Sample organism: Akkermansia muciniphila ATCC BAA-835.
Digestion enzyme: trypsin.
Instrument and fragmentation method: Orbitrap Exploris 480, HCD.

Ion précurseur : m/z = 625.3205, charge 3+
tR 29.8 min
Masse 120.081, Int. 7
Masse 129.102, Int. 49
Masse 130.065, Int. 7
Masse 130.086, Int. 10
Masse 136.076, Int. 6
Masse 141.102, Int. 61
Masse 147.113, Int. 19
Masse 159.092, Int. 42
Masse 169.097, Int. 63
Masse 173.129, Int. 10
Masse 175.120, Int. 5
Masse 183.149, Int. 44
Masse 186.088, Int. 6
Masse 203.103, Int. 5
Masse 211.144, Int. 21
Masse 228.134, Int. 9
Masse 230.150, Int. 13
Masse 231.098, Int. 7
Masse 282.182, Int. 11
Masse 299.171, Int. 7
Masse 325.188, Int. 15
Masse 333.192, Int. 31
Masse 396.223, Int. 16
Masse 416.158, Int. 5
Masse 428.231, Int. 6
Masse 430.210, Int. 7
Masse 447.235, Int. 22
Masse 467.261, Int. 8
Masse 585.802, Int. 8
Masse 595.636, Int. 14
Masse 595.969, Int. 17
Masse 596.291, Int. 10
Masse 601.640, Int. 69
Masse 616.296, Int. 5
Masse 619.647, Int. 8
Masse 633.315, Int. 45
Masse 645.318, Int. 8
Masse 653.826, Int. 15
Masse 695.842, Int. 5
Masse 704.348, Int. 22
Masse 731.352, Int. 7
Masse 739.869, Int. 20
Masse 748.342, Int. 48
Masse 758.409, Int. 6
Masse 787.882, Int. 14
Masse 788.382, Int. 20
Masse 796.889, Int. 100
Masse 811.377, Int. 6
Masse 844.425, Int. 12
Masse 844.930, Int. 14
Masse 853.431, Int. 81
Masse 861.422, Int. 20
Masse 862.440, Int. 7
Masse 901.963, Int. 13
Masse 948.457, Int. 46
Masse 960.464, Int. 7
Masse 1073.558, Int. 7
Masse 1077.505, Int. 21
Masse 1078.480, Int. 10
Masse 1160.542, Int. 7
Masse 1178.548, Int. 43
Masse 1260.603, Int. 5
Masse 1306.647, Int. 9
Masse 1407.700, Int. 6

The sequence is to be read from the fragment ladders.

The precursor ion at m/z 625.3205 carries charge 3+, so its neutral mass is 1872.940 Da.

From the C-terminus, the y series, with water plus one proton (19.018) as its origin:
y1 147.113: +128.095 = K
y2 333.192: +186.079 = W
y3 447.235: +114.043 = N
y4 633.315: +186.080 = W
y5 748.342: +115.027 = D
y6 861.422: +113.080 = L/I
y7 948.457: +87.035 = S
y8 1077.505: +129.048 = E
y9 1178.548: +101.043 = T
y10 1306.647: +128.099 = K
y11 1407.700: +101.053 = T
From the last y ion up to MH+: 466.25 = an open gap

Series: b; read from: N-terminus; start: a proton (1.007):
b2 169.097: +168.090 = tentatively A + P, order unknown
b3 282.182: +113.085 = L/I
b4 396.223: +114.041 = N
b5 467.261: +71.038 = A

From these steps alone: [gap 168.090]LNATKTESLDWNWK. L stands for leucine or isoleucine, which have the same mass.

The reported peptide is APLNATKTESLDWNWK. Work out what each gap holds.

168.090 = AP (calculated 168.090)
Calculated mass 1872.937 Da; observed 1872.940 Da.

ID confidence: confident, 99%
Fragment assignments: y1-H2O (129.102), y1-NH3 (130.086), a2 (141.102), y1 (147.113), imm. W (159.092), b2 (169.097), internal PL-CO (183.149), internal NA (186.088), internal TE-CO (203.103), internal PL (211.144), internal LN (228.134), internal TK (230.150), internal TE (231.098), b3 (282.182), internal LNA (299.171), internal PLN (325.188), y2 (333.192), b4 (396.223), internal DWN (416.158), y3-NH3 (430.210), y3 (447.235), b5 (467.261), y15^3+ (601.640), precursor-NH3^3+ (619.647), y4 (633.315), y10-NH3^2+ (645.318), y10^2+ (653.826), y11-NH3^2+ (695.842), y11^2+ (704.348), y12-NH3^2+ (731.352), y12^2+ (739.869), y5 (748.342), y13-H2O^2+ (787.882), y13-NH3^2+ (788.382), y13^2+ (796.889), y14-H2O^2+ (844.425), y14-H2O^2+ iso1 (844.930), y14^2+ (853.431), y6 (861.422), y15^2+ (901.963), y7 (948.457), y8 (1077.505), y9-H2O (1160.542), y9 (1178.548), y10 (1306.647), y11 (1407.700)